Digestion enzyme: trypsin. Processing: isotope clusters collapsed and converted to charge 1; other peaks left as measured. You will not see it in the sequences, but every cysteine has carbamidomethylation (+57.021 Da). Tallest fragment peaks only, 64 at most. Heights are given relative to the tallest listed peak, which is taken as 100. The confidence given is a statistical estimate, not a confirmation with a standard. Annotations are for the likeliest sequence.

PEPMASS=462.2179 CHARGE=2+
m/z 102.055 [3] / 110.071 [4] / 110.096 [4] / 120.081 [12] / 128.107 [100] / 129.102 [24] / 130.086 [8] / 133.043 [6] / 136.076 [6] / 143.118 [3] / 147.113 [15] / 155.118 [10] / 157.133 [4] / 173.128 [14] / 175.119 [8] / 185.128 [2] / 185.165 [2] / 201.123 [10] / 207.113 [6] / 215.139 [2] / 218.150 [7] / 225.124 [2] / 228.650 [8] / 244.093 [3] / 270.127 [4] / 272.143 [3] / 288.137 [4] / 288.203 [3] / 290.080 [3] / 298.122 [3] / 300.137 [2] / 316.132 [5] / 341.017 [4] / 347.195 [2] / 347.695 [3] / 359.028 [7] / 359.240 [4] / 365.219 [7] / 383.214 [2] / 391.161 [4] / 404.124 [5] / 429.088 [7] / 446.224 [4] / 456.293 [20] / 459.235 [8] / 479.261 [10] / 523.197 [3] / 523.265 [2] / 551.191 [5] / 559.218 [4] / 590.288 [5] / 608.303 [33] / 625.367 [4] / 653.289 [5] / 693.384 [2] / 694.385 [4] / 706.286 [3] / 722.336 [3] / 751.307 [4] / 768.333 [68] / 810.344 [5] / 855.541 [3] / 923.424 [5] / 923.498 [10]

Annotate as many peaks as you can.
147.11 y1+ +K, 218.15 y2+ +A, 365.22 y3+ +F, 479.26 y4+ +N, 608.30 y5+ +E, 768.33 y6+ +C, 316.13 b2+ +(ac)-LC, 559.22 b4+ +EN, 706.29 b5+ +F, 129.10 y1-H2O+, 130.09 y1-NH3+, 201.12 y2-NH3+, 590.29 y5-H2O+, 751.31 y6-NH3+, 298.12 b2-H2O+, 128.11 a1+, 288.14 a2+, 923.42 precursor+, 244.09 internal-EN, 290.08 internal-CE, 391.16 internal-ENF, 404.12 internal-CEN, 551.19 internal-CENF, 102.06 Imm-E, 120.08 Imm-F, 133.04 Imm-C(cam)

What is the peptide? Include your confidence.
#1 (ac)-LCENFAK | 85%
#2 something unlisted | 15%

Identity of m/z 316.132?
Ion b2+ is the peak at m/z 316.132: the first 2 residues (LC), charge 1+.

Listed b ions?
b2, b4 and b5.

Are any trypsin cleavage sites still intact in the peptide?
No, none.

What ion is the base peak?
m/z: 128.107 | Ion: a1+ | Description: the first residue (L), charge 1+, minus CO